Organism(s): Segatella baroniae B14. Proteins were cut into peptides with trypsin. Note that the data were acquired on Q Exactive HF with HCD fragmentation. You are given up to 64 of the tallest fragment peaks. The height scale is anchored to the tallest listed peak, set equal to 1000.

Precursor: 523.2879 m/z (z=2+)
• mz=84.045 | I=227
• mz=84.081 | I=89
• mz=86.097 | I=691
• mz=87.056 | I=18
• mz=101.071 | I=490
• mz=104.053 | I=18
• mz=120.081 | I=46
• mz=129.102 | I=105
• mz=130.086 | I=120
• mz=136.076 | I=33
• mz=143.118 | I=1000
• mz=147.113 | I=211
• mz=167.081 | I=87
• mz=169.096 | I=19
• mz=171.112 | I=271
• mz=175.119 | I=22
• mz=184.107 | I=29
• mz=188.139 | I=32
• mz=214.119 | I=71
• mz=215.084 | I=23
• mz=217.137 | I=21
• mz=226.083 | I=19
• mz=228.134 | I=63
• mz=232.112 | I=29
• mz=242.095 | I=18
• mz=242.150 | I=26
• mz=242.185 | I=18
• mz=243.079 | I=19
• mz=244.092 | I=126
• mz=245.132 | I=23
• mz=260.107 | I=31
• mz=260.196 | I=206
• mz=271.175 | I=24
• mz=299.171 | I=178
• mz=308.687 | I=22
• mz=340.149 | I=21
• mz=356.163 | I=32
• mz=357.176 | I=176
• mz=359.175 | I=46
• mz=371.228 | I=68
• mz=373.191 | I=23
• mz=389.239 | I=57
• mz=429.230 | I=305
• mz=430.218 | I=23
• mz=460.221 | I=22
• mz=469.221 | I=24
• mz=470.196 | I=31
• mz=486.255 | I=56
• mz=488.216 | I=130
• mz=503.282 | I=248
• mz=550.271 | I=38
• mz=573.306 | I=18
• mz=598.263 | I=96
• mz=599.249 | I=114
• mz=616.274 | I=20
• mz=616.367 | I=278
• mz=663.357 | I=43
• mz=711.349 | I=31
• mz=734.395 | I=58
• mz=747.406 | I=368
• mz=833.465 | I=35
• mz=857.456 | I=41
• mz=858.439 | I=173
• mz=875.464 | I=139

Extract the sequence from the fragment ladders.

A precursor at m/z 523.2879 with charge 2+ means a neutral mass of 1044.561 Da.

y ladder from the C-terminus, baseline water + proton = 19.018:
y1 147.113: +128.095 = K
y2 260.196: +113.083 = L/I
y3 389.239: +129.043 = E
y4 503.282: +114.043 = N
y5 616.367: +113.085 = L/I
y6 747.406: +131.039 = M
y7 875.464: +128.058 = Q
Difference between MH+ and the last y ion: 170.10 = a gap, perhaps A + V, or G + L/I

Here is the b series, read from the N-terminus and starting from a proton (1.007):
b2 171.112: +170.105 = a gap, perhaps A + V, or G + L/I
b3 299.171: +128.059 = Q

Partial sequence: [170.105]QMLNELK. L stands for leucine or isoleucine, which have the same mass.

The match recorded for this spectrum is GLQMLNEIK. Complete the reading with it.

Gap 170.105 -> GL (170.106)
Whole peptide: calculated 1044.564 Da, measured 1044.561.

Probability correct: 99%
Matched peaks: E-H2O immonium (84.045) | K-NH3 immonium (84.081) | L/I immonium (86.097) | N immonium (87.056) | Q immonium (101.071) | M immonium (104.053) | y1-H2O (129.102) | y1-NH3 (130.086) | a2 (143.118) | y1 (147.113) | b2 (171.112) | ML-CO internal (217.137) | NE-H2O internal (226.083) | LN internal (228.134) | QM-CO internal (232.112) | LQ internal (242.150) | y2-H2O (242.185) | NE internal (244.092) | ML internal (245.132) | QM internal (260.107) | y2 (260.196) | a3 (271.175) | b3 (299.171) | y5(2+) (308.687) | LNE internal (357.176) | MLN internal (359.175) | y3-H2O (371.228) | LQM internal (373.191) | y3 (389.239) | y7-H2O(2+) (429.230) | y4-NH3 (486.255) | MLNE internal (488.216) | y4 (503.282) | y5 (616.367) | y6 (747.406) | y7-H2O (857.456) | y7-NH3 (858.439) | y7 (875.464)